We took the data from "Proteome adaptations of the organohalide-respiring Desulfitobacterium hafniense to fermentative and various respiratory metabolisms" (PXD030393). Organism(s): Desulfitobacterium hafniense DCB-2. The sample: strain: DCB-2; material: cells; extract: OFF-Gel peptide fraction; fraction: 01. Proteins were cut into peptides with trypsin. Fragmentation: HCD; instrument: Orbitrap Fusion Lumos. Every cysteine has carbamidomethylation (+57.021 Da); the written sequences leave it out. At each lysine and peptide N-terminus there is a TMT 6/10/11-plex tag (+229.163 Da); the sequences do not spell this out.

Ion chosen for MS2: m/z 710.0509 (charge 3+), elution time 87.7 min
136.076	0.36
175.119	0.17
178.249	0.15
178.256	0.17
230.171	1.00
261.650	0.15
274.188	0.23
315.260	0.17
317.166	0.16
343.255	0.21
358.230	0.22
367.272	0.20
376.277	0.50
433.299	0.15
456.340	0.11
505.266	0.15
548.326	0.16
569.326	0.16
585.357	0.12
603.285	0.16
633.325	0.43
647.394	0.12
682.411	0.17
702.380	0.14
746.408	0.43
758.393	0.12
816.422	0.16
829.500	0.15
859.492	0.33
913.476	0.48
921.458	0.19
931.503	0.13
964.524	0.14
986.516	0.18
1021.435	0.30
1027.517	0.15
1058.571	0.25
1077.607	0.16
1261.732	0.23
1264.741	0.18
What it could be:
#1 QM(ox)QILLENPNGELEVR (prob. 0.99)
Modifications: oxidation on M2
Backbone bonds with an ion: 11 of 15
Protein match: Exodeoxyribonuclease 7 small subunit (xseB, Q24V01)
Protein positions: 55-70
Taxon: Desulfitobacterium hafniense
Ion assignments:
136.076	0.36 = ?
175.119	0.17 = y1
178.249	0.15 = ?
178.256	0.17 = ?
230.171	1.00 = whole tag
261.650	0.15 = ?
274.188	0.23 = y2
315.260	0.17 = ?
317.166	0.16 = ?
343.255	0.21 = ?
358.230	0.22 = b1
367.272	0.20 = ?
376.277	0.50 = ?
433.299	0.15 = ?
456.340	0.11 = ?
505.266	0.15 = b2
548.326	0.16 = ?
569.326	0.16 = b3-CH4SO
585.357	0.12 = ?
603.285	0.16 = ?
633.325	0.43 = b3
647.394	0.12 = ?
682.411	0.17 = b4-CH4SO
702.380	0.14 = y6
746.408	0.43 = b4
758.393	0.12 = ?
816.422	0.16 = y7
829.500	0.15 = ?
859.492	0.33 = b5
913.476	0.48 = y8
921.458	0.19 = ?
931.503	0.13 = ?
964.524	0.14 = ?
986.516	0.18 = ?
1021.435	0.30 = ?
1027.517	0.15 = y9
1058.571	0.25 = ?
1077.607	0.16 = ?
1261.732	0.23 = ?
1264.741	0.18 = ?